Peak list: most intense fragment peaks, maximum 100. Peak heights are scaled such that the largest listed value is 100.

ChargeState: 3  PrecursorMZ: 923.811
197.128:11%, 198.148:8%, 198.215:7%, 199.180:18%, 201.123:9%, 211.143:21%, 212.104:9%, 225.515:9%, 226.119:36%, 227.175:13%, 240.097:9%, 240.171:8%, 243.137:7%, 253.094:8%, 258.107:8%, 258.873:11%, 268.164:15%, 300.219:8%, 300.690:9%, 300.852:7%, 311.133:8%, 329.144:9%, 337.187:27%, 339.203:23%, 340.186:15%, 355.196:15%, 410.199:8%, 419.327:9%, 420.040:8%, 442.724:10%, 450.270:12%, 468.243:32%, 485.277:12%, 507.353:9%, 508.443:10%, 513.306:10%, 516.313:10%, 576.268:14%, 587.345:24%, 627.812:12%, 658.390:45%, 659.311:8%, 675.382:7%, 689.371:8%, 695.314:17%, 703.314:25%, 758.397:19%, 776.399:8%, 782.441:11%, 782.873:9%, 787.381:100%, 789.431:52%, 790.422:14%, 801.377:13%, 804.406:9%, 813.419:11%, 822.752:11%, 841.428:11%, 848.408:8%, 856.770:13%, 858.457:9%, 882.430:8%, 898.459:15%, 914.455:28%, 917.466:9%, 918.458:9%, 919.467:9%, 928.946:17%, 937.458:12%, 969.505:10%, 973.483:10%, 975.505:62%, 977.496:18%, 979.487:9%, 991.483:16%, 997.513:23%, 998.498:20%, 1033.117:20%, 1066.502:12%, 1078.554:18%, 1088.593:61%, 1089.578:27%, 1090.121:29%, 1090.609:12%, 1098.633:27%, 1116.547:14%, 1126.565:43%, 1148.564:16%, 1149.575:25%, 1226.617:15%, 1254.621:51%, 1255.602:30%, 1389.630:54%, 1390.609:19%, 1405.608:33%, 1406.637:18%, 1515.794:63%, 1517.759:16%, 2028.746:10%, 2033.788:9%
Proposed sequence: TRWSGAQPLEQPSGSVLWMAAEVIR
ID confidence: 90%
Bonds covered: 11 of 24; Protein: Serine/threonine-protein kinase A-Raf (ARAF, P10398); Residues: 455-479; Observed mass: 2768.411 Da
Fragment matches: 329.14 = internal PSGS, 339.20 = internal QPL, 340.19 = internal PLE, 442.72 = b(8)²⁺, 468.24 = internal QPLE, 516.31 = y(4), 587.35 = y(5), 627.81 = b(11)²⁺, 658.39 = y(6), 758.40 = y(14)²⁺, 782.87 = b(15)-H2O²⁺, 787.38 = b(7), 789.43 = y(7), 813.42 = y(15)-H2O²⁺, 841.43 = b(16)²⁺, 975.51 = y(8), 997.51 = b(9), 1088.59 = y(9), 1126.57 = b(10), 1254.62 = b(11), 1515.79 = y(14)

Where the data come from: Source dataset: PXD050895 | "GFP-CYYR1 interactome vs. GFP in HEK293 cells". Sample from Homo sapiens. Conditions of this sample: strain: HEK293; material: cell lysate; extract: GFP-Trap affinity pull-down. Digestion enzyme: trypsin. Peptides were fragmented with HCD and the spectra were recorded on Q Exactive HF-X.